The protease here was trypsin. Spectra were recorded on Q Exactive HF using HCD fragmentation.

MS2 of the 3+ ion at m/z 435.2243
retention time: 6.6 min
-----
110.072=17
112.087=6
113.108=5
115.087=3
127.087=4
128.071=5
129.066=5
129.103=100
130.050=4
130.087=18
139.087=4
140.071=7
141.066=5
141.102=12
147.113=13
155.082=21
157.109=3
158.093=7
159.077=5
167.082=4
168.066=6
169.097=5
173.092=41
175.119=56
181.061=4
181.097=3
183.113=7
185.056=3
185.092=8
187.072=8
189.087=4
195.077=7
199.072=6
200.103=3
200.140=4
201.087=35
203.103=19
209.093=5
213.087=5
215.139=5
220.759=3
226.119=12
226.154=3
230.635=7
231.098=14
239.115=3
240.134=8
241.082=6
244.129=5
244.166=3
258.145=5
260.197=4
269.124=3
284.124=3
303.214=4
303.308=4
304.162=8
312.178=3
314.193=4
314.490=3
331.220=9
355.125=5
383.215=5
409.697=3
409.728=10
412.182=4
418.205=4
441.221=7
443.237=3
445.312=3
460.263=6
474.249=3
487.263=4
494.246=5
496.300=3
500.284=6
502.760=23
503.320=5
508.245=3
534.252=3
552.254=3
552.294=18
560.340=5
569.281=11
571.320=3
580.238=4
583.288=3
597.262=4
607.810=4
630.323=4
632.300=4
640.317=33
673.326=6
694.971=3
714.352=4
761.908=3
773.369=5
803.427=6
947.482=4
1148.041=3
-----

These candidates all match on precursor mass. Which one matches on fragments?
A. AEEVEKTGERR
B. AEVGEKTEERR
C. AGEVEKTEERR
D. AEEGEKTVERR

B, sequence AEVGEKTEERR. Totals of matched b and y ions: 6 for A, 10 for B, 8 for C and 6 for D.

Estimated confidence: 99%
Matched peaks: imm. R-17 (112.087), y1-18 (157.109), y1-17 (158.093), a2 (173.092), y1 (175.119), b2 (201.087), y3^2 (230.635), y2-17 (314.193), y2 (331.220), y6^2 (409.728), y3-17 (443.237), y3 (460.263), y7^2 (474.249), y8-17^2 (494.246), y8^2 (502.760), y9^2 (552.294), y10-18^2 (607.810), y5-17 (673.326), y7 (947.482)